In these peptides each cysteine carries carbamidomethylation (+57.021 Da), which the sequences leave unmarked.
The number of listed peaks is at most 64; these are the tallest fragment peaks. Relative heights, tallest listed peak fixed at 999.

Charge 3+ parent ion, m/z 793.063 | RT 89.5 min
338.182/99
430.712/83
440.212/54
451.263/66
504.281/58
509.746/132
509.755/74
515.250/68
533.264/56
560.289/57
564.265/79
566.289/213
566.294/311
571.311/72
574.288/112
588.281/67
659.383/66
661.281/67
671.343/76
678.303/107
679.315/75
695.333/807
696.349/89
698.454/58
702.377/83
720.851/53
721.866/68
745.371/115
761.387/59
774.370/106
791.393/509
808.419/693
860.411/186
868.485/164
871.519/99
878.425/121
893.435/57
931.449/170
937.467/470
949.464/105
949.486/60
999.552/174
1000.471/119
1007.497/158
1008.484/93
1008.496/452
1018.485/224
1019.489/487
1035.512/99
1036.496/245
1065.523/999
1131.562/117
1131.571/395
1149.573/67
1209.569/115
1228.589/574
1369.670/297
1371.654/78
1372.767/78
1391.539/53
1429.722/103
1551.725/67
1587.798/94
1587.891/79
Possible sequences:
* YAITDNLSASLYGAELEDIYR | very strong, 99%
PTMs: none
Molecular formula: C106H161N25O37
Monoisotopic mass: 2376.1485 Da
Explained intensity: 65%
Neutral mass: 2376.167 Da
Order not shown by the fragments: Y1-D5, Y20-R21
Peak labels: 338.18 y2, 451.26 y3, 533.26 y9^2+, 564.27 b5, 566.29 y4, 661.28 b6-17, 671.34 y11^2+, 678.30 b6, 695.33 y5, 774.37 b7-17, 791.39 b7, 808.42 y6, 860.41 b8-18, 878.43 b8, 931.45 b9-18, 937.47 y7, 949.46 b9, 1008.50 y8, 1018.49 b10-18, 1036.50 b10, 1065.52 y9, 1131.57 b11-18, 1149.57 b11, 1228.59 y10, 1369.67 b13, 1551.73 b15-18

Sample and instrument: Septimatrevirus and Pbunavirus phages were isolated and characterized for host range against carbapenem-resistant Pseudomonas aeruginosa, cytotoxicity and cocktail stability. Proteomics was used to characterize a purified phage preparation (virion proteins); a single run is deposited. The sample was digested using trypsin. Run on timsTOF HT.